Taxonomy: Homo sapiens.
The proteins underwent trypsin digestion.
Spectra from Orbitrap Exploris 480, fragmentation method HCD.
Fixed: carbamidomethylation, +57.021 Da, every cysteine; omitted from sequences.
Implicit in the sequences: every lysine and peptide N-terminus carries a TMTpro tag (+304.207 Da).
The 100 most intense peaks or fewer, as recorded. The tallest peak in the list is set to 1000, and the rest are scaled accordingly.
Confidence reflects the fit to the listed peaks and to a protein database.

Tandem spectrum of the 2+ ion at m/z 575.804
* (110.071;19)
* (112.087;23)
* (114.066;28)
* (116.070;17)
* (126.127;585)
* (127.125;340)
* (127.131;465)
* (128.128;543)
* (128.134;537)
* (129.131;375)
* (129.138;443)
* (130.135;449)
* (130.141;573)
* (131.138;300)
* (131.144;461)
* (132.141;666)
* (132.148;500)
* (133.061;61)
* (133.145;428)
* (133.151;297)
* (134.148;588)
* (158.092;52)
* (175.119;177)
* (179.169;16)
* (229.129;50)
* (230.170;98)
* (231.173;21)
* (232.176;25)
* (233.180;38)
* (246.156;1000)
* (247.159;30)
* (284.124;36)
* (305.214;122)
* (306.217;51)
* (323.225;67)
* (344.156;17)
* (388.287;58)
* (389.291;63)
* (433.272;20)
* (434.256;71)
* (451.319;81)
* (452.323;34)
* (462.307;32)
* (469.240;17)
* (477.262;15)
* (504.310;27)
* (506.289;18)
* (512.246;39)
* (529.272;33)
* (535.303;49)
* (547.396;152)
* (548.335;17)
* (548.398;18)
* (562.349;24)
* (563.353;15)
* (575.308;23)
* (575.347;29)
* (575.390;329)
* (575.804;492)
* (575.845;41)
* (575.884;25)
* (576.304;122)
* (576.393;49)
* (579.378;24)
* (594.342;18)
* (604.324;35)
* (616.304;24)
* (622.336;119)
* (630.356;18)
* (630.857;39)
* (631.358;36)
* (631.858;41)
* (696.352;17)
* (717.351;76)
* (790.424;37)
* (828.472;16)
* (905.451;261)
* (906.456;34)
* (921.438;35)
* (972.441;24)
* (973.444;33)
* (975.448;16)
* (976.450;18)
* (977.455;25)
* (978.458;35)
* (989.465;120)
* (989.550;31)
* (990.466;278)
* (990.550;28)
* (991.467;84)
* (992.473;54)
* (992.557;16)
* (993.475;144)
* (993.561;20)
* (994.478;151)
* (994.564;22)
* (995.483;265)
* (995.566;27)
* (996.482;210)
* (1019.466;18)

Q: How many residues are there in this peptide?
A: The peptide is 8 residues long.

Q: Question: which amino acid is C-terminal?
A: Arginine, i.e. R.

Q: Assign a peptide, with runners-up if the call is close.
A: ETSPADAR [98%]

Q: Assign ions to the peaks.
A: imm(R-NH3) = 112.087 | reporter ion = 126.127 | reporter ion = 127.125 | reporter ion = 127.131 | reporter ion = 128.128 | reporter ion = 128.134 | reporter ion = 129.131 | reporter ion = 129.138 | reporter ion = 130.135 | reporter ion = 130.141 | reporter ion = 131.138 | reporter ion = 131.144 | reporter ion = 132.141 | reporter ion = 132.148 | reporter ion = 133.145 | reporter ion = 133.151 | reporter ion = 134.148 | y1-NH3 = 158.092 | y1 = 175.119 | y2-NH3 = 229.129 | y2 = 246.156 | y2 isotope = 247.159 | int(PAD) = 284.124 | tag ion = 305.214 | tag ion isotope = 306.217 | y3-NH3 = 344.156 | b1 = 434.256 | y5-NH3 = 512.246 | y5 = 529.272 | b2 = 535.303 | precursor++ = 575.804 | precursor++ isotope = 576.304 | a3 = 594.342 | b3-H2O = 604.324 | y6 = 616.304 | b3 = 622.336 | y7 = 717.351 | b5 = 790.424 | b6 = 905.451 | b6 isotope = 906.456